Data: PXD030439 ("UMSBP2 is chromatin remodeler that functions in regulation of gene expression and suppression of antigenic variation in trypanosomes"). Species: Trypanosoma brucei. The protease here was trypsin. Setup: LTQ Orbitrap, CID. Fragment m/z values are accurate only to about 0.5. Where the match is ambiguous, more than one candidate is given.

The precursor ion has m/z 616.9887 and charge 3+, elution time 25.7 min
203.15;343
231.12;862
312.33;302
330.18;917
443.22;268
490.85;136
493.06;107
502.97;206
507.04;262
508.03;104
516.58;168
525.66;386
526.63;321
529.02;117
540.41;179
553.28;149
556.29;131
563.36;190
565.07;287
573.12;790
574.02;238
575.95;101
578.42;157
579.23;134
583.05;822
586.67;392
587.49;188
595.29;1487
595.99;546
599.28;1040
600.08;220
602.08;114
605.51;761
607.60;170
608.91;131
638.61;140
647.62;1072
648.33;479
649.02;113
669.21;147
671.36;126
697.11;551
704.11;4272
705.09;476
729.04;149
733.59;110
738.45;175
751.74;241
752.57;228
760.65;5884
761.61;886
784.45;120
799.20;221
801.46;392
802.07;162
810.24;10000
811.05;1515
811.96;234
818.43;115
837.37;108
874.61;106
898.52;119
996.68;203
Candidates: {"TEVIIENGRVDPTYSR": "99%"}
Modified residues: none; Elemental formula: C79H129N23O28; Theoretical neutral mass: 1847.9377 Da; Mass error: +3.5 ppm; Backbone bonds with an ion: 7 of 15; Observed mass: 1847.944 Da; Residues whose order the peaks leave open: T1-E2, G8-R9, V10-R16
Annotated peaks:
203.15;343 a2
231.12;862 b2
312.33;302 ?
330.18;917 b3
443.22;268 b4
490.85;136 ?
493.06;107 ?
502.97;206 ?
507.04;262 b9^2
508.03;104 ?
516.58;168 ?
525.66;386 y9^2
526.63;321 ?
529.02;117 ?
540.41;179 ?
553.28;149 ?
556.29;131 ?
563.36;190 ?
565.07;287 ?
573.12;790 ?
574.02;238 ?
575.95;101 ?
578.42;157 ?
579.23;134 ?
583.05;822 y10^2
586.67;392 ?
587.49;188 ?
595.29;1487 ?
595.99;546 ?
599.28;1040 ?
600.08;220 ?
602.08;114 ?
605.51;761 ?
607.60;170 ?
608.91;131 ?
638.61;140 ?
647.62;1072 y11^2
648.33;479 ?
649.02;113 ?
669.21;147 ?
671.36;126 ?
697.11;551 ?
704.11;4272 y12^2
705.09;476 ?
729.04;149 ?
733.59;110 ?
738.45;175 ?
751.74;241 ?
752.57;228 ?
760.65;5884 y13^2
761.61;886 ?
784.45;120 ?
799.20;221 ?
801.46;392 ?
802.07;162 ?
810.24;10000 y14^2
811.05;1515 ?
811.96;234 ?
818.43;115 ?
837.37;108 ?
874.61;106 ?
898.52;119 ?
996.68;203 ?